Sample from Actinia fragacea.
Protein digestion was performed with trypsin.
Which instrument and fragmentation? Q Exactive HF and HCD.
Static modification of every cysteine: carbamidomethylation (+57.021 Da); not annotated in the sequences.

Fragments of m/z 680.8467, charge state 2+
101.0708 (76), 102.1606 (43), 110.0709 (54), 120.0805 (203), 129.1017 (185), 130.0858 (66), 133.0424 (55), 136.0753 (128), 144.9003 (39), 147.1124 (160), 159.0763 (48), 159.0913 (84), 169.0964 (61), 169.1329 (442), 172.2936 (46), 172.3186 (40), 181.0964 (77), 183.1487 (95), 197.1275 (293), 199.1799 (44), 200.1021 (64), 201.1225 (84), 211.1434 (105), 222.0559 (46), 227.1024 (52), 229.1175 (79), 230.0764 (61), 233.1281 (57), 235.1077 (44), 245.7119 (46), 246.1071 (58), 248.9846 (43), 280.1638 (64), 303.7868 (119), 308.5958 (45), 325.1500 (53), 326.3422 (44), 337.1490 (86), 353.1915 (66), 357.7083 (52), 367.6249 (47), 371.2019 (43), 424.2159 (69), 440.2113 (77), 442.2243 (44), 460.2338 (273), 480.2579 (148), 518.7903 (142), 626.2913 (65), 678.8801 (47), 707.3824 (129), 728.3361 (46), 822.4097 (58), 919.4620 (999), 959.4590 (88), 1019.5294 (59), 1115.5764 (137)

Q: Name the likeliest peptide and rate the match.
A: SGTPVPDVQWFK
Confidence: 0.99
Lower-ranked matches: none

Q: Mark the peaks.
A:
y7	919.4620
internal PV-CO	169.1329
internal PV	197.1275
y7++	460.2338
F immonium	120.0805
y1-H2O	129.1017
y1	147.1124
y3	480.2579
y9	1115.5764
y5	707.3824
W immonium	159.0913
internal PDVQ	440.2113
Q immonium	101.0708
b5-H2O	424.2159
y1-NH3	130.0858
internal PDVQW	626.2913
y6	822.4097
b3	246.1071
b4-H2O	325.1500
internal GT	159.0763
b5	442.2243